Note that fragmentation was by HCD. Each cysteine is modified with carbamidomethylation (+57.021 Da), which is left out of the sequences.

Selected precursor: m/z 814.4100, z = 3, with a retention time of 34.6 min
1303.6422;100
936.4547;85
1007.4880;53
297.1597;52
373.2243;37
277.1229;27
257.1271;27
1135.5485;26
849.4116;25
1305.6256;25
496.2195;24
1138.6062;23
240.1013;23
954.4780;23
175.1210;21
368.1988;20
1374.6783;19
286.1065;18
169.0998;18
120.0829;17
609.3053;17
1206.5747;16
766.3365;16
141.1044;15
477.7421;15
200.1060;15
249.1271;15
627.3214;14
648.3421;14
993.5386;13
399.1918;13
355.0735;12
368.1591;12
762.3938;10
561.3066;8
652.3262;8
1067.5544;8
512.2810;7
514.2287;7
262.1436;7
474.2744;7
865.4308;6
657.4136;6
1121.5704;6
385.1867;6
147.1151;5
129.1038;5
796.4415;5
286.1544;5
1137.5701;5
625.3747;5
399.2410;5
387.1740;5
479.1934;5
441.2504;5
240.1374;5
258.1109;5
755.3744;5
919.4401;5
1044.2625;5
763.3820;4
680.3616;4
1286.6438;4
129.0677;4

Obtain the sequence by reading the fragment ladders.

The precursor ion at m/z 814.4100 carries charge 3+, so its neutral mass is 2440.208 Da.

y ions read from the C-terminal end; the starting point is water plus a proton (19.018):
y1 175.1210: +156.1032 = R
y3 373.2243: +198.1033 = a gap consistent with P + T
y4 474.2744: +101.0501 = T
y5 561.3066: +87.0322 = S
y6 648.3421: +87.0355 = S
y7 762.3938: +114.0517 = N
y8 849.4116: +87.0178 = S
y9 936.4547: +87.0431 = S
y10 1007.4880: +71.0333 = A
y11 1135.5485: +128.0605 = Q
y12 1206.5747: +71.0262 = A
y13 1303.6422: +97.0675 = P
y14 1374.6783: +71.0361 = A
Step from the final y ion to the whole peptide (MH+): 1066.54 = residues left unassigned

b series read N-terminus first; origin at a proton (1.007):
b2 258.1109: +257.1036 = a gap consistent with A + W, or E + Q
b4 514.2287: +256.1178 = a mass that would fit Q + Q
b5 627.3214: +113.0927 = L/I
b6 755.3744: +128.0530 = Q
b8 954.4780: +199.1036 = a gap consistent with A + Q
b9 1067.5544: +113.0764 = L/I
b10 1138.6062: +71.0518 = A

Result: {257.1036}{256.1178}LQ{199.1036}LAPAQASSNSST{198.1033}R, incomplete where a mass is shown. Any L could be I.

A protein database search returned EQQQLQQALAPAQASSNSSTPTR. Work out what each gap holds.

Gap 257.1036 -> EQ (257.101)
Gap 256.1178 -> QQ (256.117)
Gap 199.1036 -> QA (199.096)
Gap 198.1033 -> PT (198.100)
Total: 2440.194 Da calculated, 2440.208 Da from the precursor.

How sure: 0.99
Fragment annotation: 141.1044 is internal AP-CO, 169.0998 is internal AP, 175.1210 is y1, 200.1060 is internal QA, 240.1013 is b2-H2O, 240.1374 is internal APA, 257.1271 is internal QQ, 258.1109 is b2, 297.1597 is internal PAQ, 368.1591 is b3-H2O, 368.1988 is internal APAQ, 373.2243 is y3, 385.1867 is internal QQQ, 441.2504 is internal LQQA, 474.2744 is y4, 496.2195 is b4-H2O, 514.2287 is b4, 561.3066 is y5, 609.3053 is b5-H2O, 627.3214 is b5, 648.3421 is y6, 652.3262 is y13^2, 755.3744 is b6, 762.3938 is y7, 849.4116 is y8, 865.4308 is b7-H2O, 919.4401 is y9-NH3, 936.4547 is y9, 954.4780 is b8, 1007.4880 is y10, 1067.5544 is b9, 1121.5704 is b10-NH3, 1135.5485 is y11, 1138.6062 is b10, 1206.5747 is y12, 1303.6422 is y13, 1374.6783 is y14